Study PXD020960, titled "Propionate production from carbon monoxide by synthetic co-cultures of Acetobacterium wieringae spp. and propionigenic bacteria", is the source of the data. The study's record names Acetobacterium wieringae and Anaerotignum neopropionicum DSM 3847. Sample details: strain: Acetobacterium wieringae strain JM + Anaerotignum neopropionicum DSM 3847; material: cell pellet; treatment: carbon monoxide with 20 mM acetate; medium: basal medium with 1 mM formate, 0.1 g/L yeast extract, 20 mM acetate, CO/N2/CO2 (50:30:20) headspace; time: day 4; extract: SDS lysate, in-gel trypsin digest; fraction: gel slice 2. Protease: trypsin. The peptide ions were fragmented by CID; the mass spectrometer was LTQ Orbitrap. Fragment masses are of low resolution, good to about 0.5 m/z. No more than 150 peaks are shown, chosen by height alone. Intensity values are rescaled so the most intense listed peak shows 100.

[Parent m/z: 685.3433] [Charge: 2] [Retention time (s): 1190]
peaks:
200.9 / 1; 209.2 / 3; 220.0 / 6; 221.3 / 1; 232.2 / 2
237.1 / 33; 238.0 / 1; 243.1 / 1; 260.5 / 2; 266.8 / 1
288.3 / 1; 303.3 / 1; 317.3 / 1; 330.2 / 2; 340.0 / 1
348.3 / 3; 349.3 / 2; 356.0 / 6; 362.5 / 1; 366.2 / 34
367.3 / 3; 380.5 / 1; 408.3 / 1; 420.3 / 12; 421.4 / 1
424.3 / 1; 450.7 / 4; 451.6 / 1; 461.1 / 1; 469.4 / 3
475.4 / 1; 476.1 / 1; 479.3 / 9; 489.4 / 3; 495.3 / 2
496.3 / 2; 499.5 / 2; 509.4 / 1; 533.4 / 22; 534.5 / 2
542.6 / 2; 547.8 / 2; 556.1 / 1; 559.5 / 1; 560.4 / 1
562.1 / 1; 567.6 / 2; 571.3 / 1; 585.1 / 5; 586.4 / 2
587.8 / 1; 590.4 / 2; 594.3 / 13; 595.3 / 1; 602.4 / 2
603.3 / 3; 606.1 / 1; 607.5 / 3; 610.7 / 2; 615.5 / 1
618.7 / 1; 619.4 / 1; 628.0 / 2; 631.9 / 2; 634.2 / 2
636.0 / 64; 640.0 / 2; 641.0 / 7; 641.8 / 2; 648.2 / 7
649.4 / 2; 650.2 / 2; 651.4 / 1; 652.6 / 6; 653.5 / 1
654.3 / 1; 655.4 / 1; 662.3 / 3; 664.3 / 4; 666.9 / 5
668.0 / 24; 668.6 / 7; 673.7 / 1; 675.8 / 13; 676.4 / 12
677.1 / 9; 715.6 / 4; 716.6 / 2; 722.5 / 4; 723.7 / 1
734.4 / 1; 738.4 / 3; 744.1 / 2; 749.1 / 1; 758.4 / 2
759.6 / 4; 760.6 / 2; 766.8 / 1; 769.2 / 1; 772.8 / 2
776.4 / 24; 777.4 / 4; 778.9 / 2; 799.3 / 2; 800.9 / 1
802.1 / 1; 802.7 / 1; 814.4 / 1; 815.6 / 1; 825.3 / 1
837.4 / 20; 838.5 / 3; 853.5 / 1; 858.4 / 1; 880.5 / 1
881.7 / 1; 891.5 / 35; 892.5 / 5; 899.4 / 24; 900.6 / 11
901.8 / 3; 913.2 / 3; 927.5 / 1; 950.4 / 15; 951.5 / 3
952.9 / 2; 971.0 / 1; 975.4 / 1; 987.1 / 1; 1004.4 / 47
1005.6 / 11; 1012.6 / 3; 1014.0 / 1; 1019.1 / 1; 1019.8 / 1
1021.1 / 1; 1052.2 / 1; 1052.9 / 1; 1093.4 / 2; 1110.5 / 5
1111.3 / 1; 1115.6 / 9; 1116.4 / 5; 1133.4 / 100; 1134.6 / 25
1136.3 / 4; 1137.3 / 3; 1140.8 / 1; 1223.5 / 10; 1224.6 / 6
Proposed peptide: VHEIDQDIC(cam)IK
Estimated probability: 99%
PTMs: carbamidomethylation on C9; Theoretical neutral mass: 1368.6708 Da; Error: +0.9 ppm; Intensity explained: 64%; Bond coverage: 10 of 10; Protein's organism: Acetobacterium wieringae; Measured neutral mass: 1368.672 Da; Order taken from the database: none
Matched peaks: 209.2 -> a2+, 237.1 -> b2+, 348.3 -> b3-H2O+, 366.2 -> b3+, 367.3 -> b3+ iso1, 420.3 -> y3+, 421.4 -> y3+ iso1, 479.3 -> b4+, 533.4 -> y4+, 534.5 -> y4+ iso1, 594.3 -> b5+, 595.3 -> b5+ iso1, 636.0 -> y10++, 648.2 -> y5+, 649.4 -> y5+ iso1, 676.4 -> precursor-H2O++, 722.5 -> b6+, 723.7 -> b6+ iso1, 776.4 -> y6+, 777.4 -> y6+ iso1, 837.4 -> b7+, 838.5 -> b7+ iso1, 891.5 -> y7+, 892.5 -> y7+ iso1, 950.4 -> b8+, 951.5 -> b8+ iso1, 1004.4 -> y8+, 1110.5 -> b9+, 1111.3 -> b9+ iso1, 1115.6 -> y9-H2O+, 1133.4 -> y9+, 1134.6 -> y9+ iso1, 1223.5 -> b10+, 1224.6 -> b10+ iso1